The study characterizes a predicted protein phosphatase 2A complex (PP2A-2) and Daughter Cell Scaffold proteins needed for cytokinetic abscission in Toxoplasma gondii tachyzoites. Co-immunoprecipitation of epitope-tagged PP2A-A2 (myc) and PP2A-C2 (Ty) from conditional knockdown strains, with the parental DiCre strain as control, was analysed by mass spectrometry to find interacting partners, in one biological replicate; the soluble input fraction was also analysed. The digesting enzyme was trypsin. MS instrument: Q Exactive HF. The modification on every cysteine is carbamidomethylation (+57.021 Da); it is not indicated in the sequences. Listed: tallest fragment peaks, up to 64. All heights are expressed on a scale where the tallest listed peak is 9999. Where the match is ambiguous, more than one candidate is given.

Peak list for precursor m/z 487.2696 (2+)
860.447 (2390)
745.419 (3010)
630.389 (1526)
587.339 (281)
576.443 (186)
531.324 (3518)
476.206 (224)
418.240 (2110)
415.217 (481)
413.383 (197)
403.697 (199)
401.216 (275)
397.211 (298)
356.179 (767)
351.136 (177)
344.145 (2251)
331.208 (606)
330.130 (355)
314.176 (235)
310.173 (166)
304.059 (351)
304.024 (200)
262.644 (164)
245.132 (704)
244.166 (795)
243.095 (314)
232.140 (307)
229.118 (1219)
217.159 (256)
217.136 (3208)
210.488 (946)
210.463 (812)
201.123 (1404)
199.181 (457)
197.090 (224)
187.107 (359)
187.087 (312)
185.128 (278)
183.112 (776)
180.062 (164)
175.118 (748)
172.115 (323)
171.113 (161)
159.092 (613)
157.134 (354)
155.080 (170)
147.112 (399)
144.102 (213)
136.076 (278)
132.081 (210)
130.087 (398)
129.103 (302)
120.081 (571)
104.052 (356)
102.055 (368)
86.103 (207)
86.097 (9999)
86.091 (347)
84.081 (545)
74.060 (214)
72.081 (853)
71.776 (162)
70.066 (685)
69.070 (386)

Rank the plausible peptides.
IDDVLSGVR 0.99

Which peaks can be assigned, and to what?
* 86.097 = immonium L/I
* 531.324 = y(5)
* 745.419 = y(7)
* 860.447 = y(8)
* 344.145 = b(3)
* 418.240 = y(4)
* 630.389 = y(6)
* 201.123 = a(2)
* 229.118 = b(2)
* 72.081 = immonium V
* 175.118 = y(1)
* 331.208 = y(3)
* 415.217 = int. DVLS
* 330.130 = int. DDV
* 401.216 = y(4)-NH3

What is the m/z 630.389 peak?
m/z 630.389 is y(6): the last 6 residues (VLSGVR), charge 1+.